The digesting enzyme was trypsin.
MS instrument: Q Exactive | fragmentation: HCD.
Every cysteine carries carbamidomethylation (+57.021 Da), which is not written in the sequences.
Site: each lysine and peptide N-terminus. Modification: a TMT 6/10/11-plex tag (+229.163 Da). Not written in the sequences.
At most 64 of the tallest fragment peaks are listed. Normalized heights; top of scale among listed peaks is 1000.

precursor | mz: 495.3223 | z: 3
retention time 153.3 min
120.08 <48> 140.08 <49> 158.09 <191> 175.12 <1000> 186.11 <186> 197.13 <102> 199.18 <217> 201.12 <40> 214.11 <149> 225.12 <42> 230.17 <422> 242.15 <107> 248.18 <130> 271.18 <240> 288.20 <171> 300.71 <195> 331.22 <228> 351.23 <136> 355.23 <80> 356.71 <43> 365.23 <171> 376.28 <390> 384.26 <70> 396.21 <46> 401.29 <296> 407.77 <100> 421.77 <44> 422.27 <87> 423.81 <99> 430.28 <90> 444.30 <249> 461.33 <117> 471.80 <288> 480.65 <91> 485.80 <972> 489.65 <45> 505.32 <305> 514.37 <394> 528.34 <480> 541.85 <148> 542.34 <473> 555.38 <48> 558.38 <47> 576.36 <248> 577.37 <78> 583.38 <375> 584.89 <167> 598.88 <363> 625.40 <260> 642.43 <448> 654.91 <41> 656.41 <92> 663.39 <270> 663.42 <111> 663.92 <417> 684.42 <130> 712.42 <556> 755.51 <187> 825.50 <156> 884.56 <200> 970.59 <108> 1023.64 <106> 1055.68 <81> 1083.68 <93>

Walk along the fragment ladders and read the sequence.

With m/z 495.3223 and charge 3+, the precursor has a neutral mass of 1482.945 Da.

In the y series, reading runs from the C-terminus and begins at water plus a proton (19.018):
y1 175.12: +156.10 = R
y2 288.20: +113.08 = L/I
y3 401.29: +113.09 = L/I
y4 514.37: +113.08 = L/I
y5 642.43: +128.06 = Q
y6 755.51: +113.08 = L/I
y7 884.56: +129.05 = E
Between the last y ion and the whole peptide (MH+): 599.39 = unidentified residues

b ions read from the N-terminal end; the starting point is a proton (1.007):
b1 331.22: +330.21 = T with the terminal +229.16
b2 444.30: +113.08 = L/I
b? 970.59: +526.29 = unidentified residues
b? 1083.68: +113.09 = L/I
Subtracting water and the last b ion from MH+: 382.26 = unidentified residues

From b 444.30, y 884.56 and the neutral mass: 156.10 = R

Record: peptide TLREIQILLR, matched; mass 1482.945 Da, calculated. Telling L from I takes more than these masses.

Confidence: 99%
Fragment assignments: y1 175.12, y2 288.20, y3 401.29, y4 514.37, y5 642.43, y6 755.51, y7 884.56, y9^2 577.37, b1 331.22, b2 444.30, b3^2 300.71, b4^2 365.23, b5^2 421.77, b6 970.59, b6^2 485.80, b7 1083.68, b7^2 542.34, b8^2 598.88, y1-NH3 158.09, y2-NH3 271.18, y3-NH3 384.26, y5-NH3 625.40, y8-NH3 1023.64, b3-NH3 583.38, b4-NH3 712.42, b4-NH3^2 356.71, b5-NH3 825.50, a7 1055.68, precursor-NH3^3 489.65, int IQ 242.15, int IQI 355.23, whole tag 230.17